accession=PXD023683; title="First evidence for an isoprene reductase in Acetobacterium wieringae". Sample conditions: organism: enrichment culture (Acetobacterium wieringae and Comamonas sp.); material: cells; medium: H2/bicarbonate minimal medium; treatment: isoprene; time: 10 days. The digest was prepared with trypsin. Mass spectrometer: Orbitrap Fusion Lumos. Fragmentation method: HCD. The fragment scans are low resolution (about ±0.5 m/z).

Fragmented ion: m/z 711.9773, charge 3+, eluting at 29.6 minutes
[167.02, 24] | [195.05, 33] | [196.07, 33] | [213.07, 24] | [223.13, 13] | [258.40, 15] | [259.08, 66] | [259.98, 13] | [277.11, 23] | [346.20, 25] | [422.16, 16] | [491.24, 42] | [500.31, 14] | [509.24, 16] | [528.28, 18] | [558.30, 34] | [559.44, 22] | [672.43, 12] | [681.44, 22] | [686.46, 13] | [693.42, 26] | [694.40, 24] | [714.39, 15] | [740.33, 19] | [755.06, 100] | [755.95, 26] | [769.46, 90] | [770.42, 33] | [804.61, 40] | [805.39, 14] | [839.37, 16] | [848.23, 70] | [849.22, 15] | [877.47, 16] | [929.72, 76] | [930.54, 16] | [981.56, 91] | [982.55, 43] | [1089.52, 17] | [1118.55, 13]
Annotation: {"b(2)-H2O": 259.08, "b(2)": 277.11, "y(3)": 346.20, "b(3)-H2O": 422.16, "y(9)++": 491.24, "b(4)-H2O": 509.24, "y(5)": 558.30, "y(6)": 672.43, "y(12)++": 681.44, "y(13)++": 755.06, "y(7)": 769.46, "y(7) M+1": 770.42, "y(14)++": 804.61, "y(15)-NH3++ or y(15)-H2O++": 839.37, "y(15)++": 848.23, "y(16)++": 929.72, "y(9)": 981.56, "y(9) M+1": 982.55, "y(10)": 1118.55}
Candidate peptides:
1. EM[+15.9949]YSVFNEHPDPNPDAQK: 0.99
PTMs: oxidation on M2
Molecular formula: C92H132N24O33S
Theoretical neutral mass: 2132.9109 Da
Error: -0.4 ppm
Matched intensity: 67%
Cleavages seen: 11 of 17
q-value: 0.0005
Observed mass: 2132.910 Da
Order taken from the database: E1-M2, N7-E8, P10-D11, P14-D15, A16-K18